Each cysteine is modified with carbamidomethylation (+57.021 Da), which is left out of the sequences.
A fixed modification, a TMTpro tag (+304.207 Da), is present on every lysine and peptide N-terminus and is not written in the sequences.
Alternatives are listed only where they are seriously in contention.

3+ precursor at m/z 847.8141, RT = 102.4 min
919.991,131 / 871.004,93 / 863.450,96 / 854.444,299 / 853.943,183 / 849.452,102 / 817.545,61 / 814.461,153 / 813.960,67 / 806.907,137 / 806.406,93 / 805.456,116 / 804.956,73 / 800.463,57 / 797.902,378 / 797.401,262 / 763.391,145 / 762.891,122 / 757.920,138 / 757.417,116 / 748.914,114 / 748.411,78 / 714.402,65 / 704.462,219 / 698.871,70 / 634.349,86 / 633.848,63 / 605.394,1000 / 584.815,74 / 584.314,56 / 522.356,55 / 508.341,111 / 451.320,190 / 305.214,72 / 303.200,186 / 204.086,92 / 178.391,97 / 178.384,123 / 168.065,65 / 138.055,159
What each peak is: {"605.394": "y3", "797.902": "b13-H2O++ isotope", "854.444": "b14-H2O++ isotope", "797.401": "b13-H2O++", "704.462": "y4", "451.320": "y1", "303.200": "y3++", "853.943": "b14-H2O++", "763.391": "b12++ isotope", "757.920": "b13-H3PO4++ isotope", "806.907": "b13++ isotope", "762.891": "b12++", "757.417": "b13-H3PO4++", "508.341": "y2", "806.406": "b13++", "634.349": "b10++ isotope", "584.815": "b9++ isotope", "305.214": "cleaved tag", "813.960": "b14-H3PO4++", "633.848": "b10++", "817.545": "y5", "584.314": "b9++"}
Assignment: RGS(+79.97)ALGIGAVEESLIVPGK (fair, 80%); else RGSALGIGAVEES(+79.97)LIVPGK (speculative, 20%)
These differ only in where the modification sits.
Protein's organism: Mus musculus; Precursor neutral mass: 2540.420 Da

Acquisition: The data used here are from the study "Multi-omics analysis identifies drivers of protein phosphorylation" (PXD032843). The sample was taken from Mus musculus. Conditions of this sample: strain: Collaborative Cross strains (mixed in multiplex); material: kidney; treatment: fasted 6 hours; extract: Fe-NTA phosphopeptide enrichment; multiplexed samples: male and female mice of 58 Collaborative Cross strains plus pooled reference. The proteins were cleaved with trypsin. The technique used to fragment the peptides was HCD.